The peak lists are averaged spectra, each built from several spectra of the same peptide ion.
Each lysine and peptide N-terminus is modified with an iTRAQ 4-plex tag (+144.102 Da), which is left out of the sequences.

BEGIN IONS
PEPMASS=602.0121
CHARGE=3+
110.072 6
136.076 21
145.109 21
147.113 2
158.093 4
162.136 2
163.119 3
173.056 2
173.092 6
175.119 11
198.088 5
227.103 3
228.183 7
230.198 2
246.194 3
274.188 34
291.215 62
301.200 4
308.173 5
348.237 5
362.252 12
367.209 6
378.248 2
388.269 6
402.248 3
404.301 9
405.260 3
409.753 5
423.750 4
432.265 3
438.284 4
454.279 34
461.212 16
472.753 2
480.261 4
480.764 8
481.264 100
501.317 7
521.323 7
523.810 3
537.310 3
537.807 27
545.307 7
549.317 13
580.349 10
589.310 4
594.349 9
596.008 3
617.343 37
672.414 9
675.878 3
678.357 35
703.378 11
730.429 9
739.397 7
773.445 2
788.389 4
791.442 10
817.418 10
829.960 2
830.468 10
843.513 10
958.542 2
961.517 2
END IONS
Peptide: NSDKLDLIYYK
Confidence: almost certain
Other candidates: none found
PTMs: only the fixed ones
Elemental formula: C75[13C]9H134N17[15N]3O23
Bonds covered: 9 of 10
Identified fragments:
291.215: y1
454.279: y2
617.343: y3
730.429: y4
843.513: y5
958.542: y6
672.414: y8++
773.445: y10++
461.212: b3
367.209: b4++
423.750: b5++
961.517: b6
481.264: b6++
537.807: b7++
594.349: b8++
675.878: b9++
274.188: y1-NH3
472.753: b6-NH3++
596.008: prec-H2O+++
501.317: internal-DKL
136.076: immonium Y
145.109: intact tag

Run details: Sample origin: Plasmodium falciparum. These are HCD spectra.